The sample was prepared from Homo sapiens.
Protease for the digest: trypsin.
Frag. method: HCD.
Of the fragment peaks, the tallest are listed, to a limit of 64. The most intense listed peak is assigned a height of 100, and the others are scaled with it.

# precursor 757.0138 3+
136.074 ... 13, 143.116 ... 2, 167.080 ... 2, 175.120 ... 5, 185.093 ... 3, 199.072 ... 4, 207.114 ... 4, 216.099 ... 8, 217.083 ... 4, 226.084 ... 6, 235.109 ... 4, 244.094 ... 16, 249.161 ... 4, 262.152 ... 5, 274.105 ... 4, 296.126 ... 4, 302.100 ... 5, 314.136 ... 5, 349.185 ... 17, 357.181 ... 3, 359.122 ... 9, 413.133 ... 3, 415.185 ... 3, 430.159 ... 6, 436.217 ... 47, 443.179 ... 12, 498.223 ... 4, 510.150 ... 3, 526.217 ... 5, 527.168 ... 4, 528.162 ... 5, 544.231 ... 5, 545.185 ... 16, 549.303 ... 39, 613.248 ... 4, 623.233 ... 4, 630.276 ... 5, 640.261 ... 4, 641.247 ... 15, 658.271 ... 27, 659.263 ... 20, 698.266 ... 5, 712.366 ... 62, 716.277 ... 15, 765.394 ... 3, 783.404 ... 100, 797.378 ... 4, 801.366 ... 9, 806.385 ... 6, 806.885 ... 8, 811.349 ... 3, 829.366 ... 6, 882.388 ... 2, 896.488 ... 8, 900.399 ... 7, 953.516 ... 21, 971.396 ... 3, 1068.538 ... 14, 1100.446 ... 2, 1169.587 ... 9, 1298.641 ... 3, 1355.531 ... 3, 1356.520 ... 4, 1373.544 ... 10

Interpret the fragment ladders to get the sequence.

The precursor's neutral mass is 2268.020 Da, given m/z 757.0138 and charge 3+.

Here is the y series, read from the C-terminus and starting from water plus a proton (19.018):
y1 175.120: +156.102 = R
y2 262.152: +87.032 = S
y3 349.185: +87.033 = S
y4 436.217: +87.032 = S
y5 549.303: +113.086 = L/I
y6 712.366: +163.063 = Y
y7 783.404: +71.038 = A
y8 896.488: +113.084 = L/I
y9 953.516: +57.028 = G
y10 1068.538: +115.022 = D
y11 1169.587: +101.049 = T
y12 1298.641: +129.054 = E
The whole peptide (MH+) lies 970.39 above the last y ion, matching a gap, left open

The b series is read from the N-terminus and starts from a proton (1.007):
b2 244.094: +243.087 = a gap that may be D + Q, or E + N, or G + W (this step gives no order)
b3 359.122: +115.028 = D
b4 430.159: +71.037 = A
b5 545.185: +115.026 = D
b6 658.271: +113.086 = L/I
b 971.396: +313.125 = a gap, left open
b 1100.446: +129.050 = E
b 1373.544: +273.098 = a gap that may be C(+57.02) + L/I, or S + W (this step gives no order)

Reading, N- to C-terminus: <gap 243.087>DADL<gap 313.125>ETDGLAYLSSSR (unresolved stretches are given as masses). I and L are not distinguished.

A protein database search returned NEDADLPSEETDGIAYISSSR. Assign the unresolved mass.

243.087 Da is NE, whose residues add up to 243.086.
313.125 Da is PSE, whose residues add up to 313.127.
Calculated mass 2268.003 Da; observed 2268.020 Da.

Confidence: very high
What each peak is:
Y immonium: 136.07
y1: 175.12
internal-PS: 185.09
internal-SE-H2O: 199.07
internal-AY-CO: 207.11
a2: 216.10
internal-SE: 217.08
b2-H2O: 226.08
internal-AY: 235.11
b2: 244.09
y2: 262.15
internal-TDG: 274.11
internal-PSE-H2O: 296.13
internal-DAD: 302.10
internal-PSE: 314.14
y3: 349.19
internal-DGIA: 357.18
b3: 359.12
b4-NH3: 413.13
internal-DADL: 415.19
b4: 430.16
y4: 436.22
internal-PSEE: 443.18
b5-NH3: 528.16
internal-PSEET: 544.23
b5: 545.19
y5: 549.30
a6: 630.28
b6-H2O: 640.26
b6-NH3: 641.25
b6: 658.27
y6: 712.37
y7-H2O: 765.39
y7: 783.40
y15-H2O++: 797.38
y15++: 806.39
y15++ isotope: 806.89
y8: 896.49
y9: 953.52
b9: 971.40
y10: 1068.54
b10: 1100.45
y11: 1169.59
y12: 1298.64
b13-H2O: 1355.53
b13-NH3: 1356.52
b13: 1373.54